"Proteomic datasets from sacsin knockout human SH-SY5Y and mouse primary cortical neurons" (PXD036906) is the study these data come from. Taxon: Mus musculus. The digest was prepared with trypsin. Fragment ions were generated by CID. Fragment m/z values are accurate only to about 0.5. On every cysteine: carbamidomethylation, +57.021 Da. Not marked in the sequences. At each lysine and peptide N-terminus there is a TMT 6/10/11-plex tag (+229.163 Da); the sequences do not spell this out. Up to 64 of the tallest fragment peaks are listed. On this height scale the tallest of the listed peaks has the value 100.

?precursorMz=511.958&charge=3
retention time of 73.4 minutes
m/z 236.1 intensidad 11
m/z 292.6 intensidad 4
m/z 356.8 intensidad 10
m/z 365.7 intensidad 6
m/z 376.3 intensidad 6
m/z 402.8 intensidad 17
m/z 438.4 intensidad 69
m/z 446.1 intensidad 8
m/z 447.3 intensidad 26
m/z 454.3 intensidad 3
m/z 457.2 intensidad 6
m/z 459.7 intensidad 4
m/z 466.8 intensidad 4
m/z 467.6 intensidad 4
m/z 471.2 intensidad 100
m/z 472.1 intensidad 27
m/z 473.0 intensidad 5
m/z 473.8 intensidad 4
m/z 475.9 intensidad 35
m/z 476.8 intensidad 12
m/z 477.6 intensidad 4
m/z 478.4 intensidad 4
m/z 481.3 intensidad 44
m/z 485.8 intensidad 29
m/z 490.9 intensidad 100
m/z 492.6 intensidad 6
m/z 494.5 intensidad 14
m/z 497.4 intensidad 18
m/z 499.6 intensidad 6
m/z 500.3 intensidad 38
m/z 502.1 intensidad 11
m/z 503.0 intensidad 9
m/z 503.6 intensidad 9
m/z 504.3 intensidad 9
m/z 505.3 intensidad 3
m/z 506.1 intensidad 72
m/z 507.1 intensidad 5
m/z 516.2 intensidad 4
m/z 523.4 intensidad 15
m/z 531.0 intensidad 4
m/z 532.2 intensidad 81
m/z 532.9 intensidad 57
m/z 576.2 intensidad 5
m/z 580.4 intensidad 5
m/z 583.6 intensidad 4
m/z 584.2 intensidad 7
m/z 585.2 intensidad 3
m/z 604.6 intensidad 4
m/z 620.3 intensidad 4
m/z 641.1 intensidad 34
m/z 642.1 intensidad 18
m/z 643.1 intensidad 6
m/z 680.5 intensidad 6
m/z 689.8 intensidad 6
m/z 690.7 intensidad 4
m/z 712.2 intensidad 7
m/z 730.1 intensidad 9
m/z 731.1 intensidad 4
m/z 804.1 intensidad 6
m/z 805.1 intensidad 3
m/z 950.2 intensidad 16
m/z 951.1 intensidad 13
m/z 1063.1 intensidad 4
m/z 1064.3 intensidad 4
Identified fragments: 471.2 (y4), 236.1 (y4²⁺), 584.2 (y5), 292.6 (y5²⁺), 641.1 (y6), 402.8 (y7²⁺), 446.1 (y8²⁺), 730.1 (b6), 365.7 (b6²⁺), 447.3 (b7²⁺), 950.2 (b8), 475.9 (b8²⁺), 532.2 (b9²⁺), 712.2 (b6-H2O), 438.4 (b7-H2O²⁺), 523.4 (b9-H2O²⁺), 457.2 (a3), 356.8 (b6-H2O²⁺ or y3-NH3), 506.1 (precursor-H2O³⁺), 472.1 (y4 13C), 585.2 (y5 13C), 642.1 (y6 13C), 731.1 (b6 13C), 951.1 (b8 13C)
Putative peptide: VGVGTSYGLPQAR
Confidence: very high
PTMs: only the fixed ones; Share of listed intensity explained: 56%; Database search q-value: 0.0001; Organism: Mus musculus; Residues whose order the peaks leave open: V1-T5, P10-R13